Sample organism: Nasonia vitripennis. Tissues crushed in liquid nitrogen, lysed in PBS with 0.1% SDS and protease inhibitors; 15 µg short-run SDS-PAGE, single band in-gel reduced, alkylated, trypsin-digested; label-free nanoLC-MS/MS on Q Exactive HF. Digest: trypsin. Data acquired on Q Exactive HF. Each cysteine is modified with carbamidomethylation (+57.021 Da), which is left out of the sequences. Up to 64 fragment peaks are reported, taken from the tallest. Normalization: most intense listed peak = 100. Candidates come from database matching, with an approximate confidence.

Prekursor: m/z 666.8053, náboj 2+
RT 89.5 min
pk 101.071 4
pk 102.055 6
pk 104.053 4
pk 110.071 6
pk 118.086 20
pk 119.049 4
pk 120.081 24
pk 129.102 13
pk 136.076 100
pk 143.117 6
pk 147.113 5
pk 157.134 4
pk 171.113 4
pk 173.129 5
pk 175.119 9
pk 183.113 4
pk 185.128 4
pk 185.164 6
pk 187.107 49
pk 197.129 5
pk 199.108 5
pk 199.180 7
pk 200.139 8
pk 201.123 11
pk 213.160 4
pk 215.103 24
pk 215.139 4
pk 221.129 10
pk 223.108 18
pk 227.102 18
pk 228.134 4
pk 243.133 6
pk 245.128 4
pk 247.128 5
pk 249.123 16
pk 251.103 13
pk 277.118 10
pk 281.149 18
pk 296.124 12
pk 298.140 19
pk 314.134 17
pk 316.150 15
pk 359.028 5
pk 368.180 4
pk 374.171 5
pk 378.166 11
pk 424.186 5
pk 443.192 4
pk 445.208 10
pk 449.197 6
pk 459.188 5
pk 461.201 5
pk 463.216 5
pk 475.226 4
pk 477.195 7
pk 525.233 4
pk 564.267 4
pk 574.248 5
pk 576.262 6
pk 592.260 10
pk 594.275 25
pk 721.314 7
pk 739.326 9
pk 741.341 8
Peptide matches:
1. DVTFEFPESYV, high
Precursor mass error: +2.9 ppm
Share of listed intensity explained: 80%
Bonds covered: 8 of 10
Species: Nasonia vitripennis
Annotation:
y1 118.09
y2 281.15
y3 368.18
y5 594.28
y6 741.34
b2 215.10
b3 316.15
b4 463.22
b5 592.26
b6 739.33
y5-H2O 576.26
b3-H2O 298.14
b4-H2O 445.21
b5-H2O 574.25
b6-H2O 721.31
a2 187.11
a5 564.27
internal-VT-CO 173.13
internal-VT-H2O 183.11
internal-PE-CO 199.11
internal-VT 201.12
internal-TF-CO 221.13
internal-SY-CO 223.11
internal-PE 227.10
internal-FP 245.13
internal-TF 249.12
internal-SY 251.10
internal-FE 277.12
internal-PES-H2O 296.12
internal-PES 314.13
internal-EFP 374.17
internal-TFE 378.17
internal-FEF 424.19
internal-FPES 461.20
internal-PESY 477.20
internal-TFEF 525.23
imm(E) 102.06
imm(F) 120.08
imm(Y) 136.08